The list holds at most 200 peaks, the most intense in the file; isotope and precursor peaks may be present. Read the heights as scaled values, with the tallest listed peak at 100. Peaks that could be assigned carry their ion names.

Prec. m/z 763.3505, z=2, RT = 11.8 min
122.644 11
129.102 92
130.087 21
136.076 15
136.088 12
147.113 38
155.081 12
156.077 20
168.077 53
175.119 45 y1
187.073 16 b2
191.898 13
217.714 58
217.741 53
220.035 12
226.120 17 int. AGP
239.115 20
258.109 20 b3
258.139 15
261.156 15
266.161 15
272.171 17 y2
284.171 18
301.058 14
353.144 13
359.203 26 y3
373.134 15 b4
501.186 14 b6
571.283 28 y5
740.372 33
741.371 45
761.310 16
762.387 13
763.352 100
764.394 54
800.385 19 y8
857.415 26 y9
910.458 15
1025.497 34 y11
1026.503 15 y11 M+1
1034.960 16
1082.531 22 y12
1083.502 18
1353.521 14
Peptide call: ADADAGPAGGTAPDSPR (secure, 99%)
PTMs: none | Elemental formula: C61H96N20O26 | Theoretical neutral mass: 1524.6805 Da | Matched intensity: 27% | Bond coverage: 11 of 16 | Protein match: Cytohesin-2 (Cyth2, A0A991EQU8) | Species: Mus musculus | Residues the ladder does not order: A1-D2, P7-A8, G10-A12, P13-D14

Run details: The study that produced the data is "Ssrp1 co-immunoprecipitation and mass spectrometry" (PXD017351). Sample: Mus musculus. The study asks how the histone H2A/H2B chaperone FACT silences endogenous retroviruses in mouse embryonic stem cells. To find Ssrp1 interaction partners, HA-tagged Ssrp1 was immunoprecipitated from mouse embryonic stem cells and compared with cells expressing the HA tag alone. Digested with trypsin. Instrument and fragmentation method: Q Exactive, HCD.